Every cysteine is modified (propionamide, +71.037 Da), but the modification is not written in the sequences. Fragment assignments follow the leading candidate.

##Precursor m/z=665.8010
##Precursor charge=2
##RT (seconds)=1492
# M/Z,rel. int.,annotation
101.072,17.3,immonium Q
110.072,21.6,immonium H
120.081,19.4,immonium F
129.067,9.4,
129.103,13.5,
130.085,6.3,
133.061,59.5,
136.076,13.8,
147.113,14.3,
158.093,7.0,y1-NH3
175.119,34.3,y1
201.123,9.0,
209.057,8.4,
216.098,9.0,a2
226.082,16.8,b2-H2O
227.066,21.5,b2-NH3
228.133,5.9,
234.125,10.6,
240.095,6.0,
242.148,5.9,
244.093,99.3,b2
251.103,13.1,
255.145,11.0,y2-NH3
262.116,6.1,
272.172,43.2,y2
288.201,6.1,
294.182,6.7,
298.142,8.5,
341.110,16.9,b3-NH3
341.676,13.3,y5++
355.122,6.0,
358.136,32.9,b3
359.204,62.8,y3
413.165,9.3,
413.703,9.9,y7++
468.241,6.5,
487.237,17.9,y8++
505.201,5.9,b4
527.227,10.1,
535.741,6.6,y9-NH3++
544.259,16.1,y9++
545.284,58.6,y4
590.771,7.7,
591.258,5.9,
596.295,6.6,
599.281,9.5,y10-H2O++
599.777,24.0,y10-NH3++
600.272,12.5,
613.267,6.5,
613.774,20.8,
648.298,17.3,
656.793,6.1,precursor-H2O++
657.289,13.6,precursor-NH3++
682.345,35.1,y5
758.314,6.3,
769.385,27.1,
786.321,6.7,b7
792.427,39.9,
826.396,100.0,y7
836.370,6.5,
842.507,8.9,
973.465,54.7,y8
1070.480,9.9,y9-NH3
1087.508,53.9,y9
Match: DQNFGSHWSPR, probability 0.99
Calculated mass: 1329.5850 Da
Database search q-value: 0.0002
Neutral mass: 1329.587 Da

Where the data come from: The protease used was trypsin. Source instrument: Q Exactive.